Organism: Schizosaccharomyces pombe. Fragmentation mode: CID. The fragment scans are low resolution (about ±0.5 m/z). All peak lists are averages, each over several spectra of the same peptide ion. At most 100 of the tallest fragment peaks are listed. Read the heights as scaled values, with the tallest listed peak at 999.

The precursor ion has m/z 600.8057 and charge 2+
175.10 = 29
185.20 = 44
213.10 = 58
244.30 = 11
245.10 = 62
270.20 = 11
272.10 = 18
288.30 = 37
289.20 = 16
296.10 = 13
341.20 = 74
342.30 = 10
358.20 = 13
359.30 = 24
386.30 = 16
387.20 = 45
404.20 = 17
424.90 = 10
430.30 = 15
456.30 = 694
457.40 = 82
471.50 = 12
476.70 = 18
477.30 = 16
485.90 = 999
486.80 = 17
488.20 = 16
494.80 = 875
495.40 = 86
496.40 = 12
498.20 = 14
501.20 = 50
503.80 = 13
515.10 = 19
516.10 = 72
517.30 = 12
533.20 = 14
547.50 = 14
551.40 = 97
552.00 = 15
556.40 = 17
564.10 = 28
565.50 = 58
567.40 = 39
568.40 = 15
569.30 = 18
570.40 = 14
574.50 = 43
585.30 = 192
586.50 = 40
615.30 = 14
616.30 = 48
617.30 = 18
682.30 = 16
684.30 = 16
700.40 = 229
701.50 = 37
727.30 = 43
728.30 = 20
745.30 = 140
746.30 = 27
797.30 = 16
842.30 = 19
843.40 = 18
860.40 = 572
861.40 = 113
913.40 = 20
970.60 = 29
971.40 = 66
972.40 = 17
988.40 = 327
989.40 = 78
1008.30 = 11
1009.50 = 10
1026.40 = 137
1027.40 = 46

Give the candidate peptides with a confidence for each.
VIQC[Carbamidomethyl]DEPALR
Confidence in the match: almost certain

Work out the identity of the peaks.
485.90  y8-H2O^2
494.80  y8^2
456.30  y4
860.40  y7
988.40  y8
700.40  y6
585.30  y5
745.30  b6
1026.40  b9
861.40  y7 iso1
551.40  y9^2
457.40  y4 iso1
989.40  y8 iso1
971.40  y8-NH3
213.10  b2
501.20  b4
616.30  b5
1027.40  b9 iso1
185.20  a2
727.30  b6-H2O
567.40  y5-H2O
288.30  y2
701.50  y6 iso1
175.10  y1
746.30  b6 iso1
359.30  y3
913.40  b8
617.30  b5 iso1
972.40  y8-NH3 iso1
568.40  y5-H2O iso1

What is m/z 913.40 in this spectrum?
m/z 913.40 is labelled b8, which refers to the first 8 residues (VIQCDEPA), charge 1+.

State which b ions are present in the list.
b2, b4, b5, b6, b8 and b9.

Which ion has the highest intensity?
You are looking at y8-H2O^2 at m/z 485.90, which corresponds to the last 8 residues (QCDEPALR), charge 2+ after loss of water.

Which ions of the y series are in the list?
y1, y2, y3, y4, y5, y6, y7, y8 and y9.